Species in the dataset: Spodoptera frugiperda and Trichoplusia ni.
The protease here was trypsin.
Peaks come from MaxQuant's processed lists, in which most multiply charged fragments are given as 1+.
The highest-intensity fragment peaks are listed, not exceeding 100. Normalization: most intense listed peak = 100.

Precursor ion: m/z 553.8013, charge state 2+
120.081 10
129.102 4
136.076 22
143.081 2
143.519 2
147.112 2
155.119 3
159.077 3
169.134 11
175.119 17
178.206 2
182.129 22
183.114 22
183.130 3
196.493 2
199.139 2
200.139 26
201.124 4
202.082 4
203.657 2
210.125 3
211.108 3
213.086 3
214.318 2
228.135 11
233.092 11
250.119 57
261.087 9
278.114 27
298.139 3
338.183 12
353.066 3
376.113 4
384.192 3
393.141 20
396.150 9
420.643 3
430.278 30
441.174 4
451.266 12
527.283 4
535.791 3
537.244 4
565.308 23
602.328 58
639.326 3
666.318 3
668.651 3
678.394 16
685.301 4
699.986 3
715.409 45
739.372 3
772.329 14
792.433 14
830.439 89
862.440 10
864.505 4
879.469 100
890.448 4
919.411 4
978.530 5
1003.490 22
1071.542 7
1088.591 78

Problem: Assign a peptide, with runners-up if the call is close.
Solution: QVSNLNLYR
Confidence: secure, 99%

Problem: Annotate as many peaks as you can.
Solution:
* 136.076 = imm(Y)
* 175.119 = y1
* 200.139 = a2
* 210.125 = b2-H2O
* 211.108 = b2-NH3
* 228.135 = b2
* 298.139 = b3-NH3
* 338.183 = y2
* 451.266 = y3
* 565.308 = y4
* 678.394 = y5
* 792.433 = y6
* 862.440 = y7-NH3
* 879.469 = y7
* 978.530 = y8

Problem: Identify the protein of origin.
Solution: ribonuclease III (LOC118280888, A0A9R0F1D7, Spodoptera frugiperda), residues 2103 to 2111 (other genes whose proteins hold it: 2).